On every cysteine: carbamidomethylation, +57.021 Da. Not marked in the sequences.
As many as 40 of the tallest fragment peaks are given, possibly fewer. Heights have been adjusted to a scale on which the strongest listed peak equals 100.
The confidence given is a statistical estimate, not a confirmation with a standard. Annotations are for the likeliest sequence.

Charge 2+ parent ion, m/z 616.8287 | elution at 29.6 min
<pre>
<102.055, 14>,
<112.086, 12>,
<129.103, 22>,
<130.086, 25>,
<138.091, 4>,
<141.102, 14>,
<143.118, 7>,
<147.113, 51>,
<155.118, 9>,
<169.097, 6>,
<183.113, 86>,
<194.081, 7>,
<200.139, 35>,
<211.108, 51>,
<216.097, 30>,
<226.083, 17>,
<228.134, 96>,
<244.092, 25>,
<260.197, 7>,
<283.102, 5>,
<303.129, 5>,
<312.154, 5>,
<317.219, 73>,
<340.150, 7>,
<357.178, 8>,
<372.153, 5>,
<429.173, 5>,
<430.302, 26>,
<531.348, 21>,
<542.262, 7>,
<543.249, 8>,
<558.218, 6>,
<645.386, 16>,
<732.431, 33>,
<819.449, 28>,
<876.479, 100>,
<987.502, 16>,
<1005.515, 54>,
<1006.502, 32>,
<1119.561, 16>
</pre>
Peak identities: y1+ (147.113) | y2+ (260.197) | y3+ (317.219) | y4+ (430.302) | y5+ (531.348) | y6+ (645.386) | y7+ (732.431) | y8+ (819.449) | y9+ (876.479) | y10+ (1005.515) | y11+ (1119.561) | b2+ (228.134) | b3+ (357.178) | y1-H2O+ (129.103) | y1-NH3+ (130.086) | y10-H2O+ (987.502) | b2-NH3+ (211.108) | b3-NH3+ (340.150) | a2+ (200.139) | internal NT (216.097) | internal NE-H2O (226.083) | internal NE (244.092) | internal SNT (303.129) | immonium E (102.055)
Candidates, best first:
* LNEGSSNTLGIK (99%)
Modifications: none
Monoisotopic mass: 1231.6408 Da
Error: +1.6 ppm
Share of listed intensity explained: 78%
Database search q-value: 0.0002
Source protein: Lipoprotein (TPE_1058, S6A8B8)
Residues: 292-303

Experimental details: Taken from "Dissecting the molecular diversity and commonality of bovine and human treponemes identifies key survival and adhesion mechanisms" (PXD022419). Conditions of this sample: organism: Treponema pedis; material: cell pellet. Enzyme: trypsin. Instrument used: Q Exactive.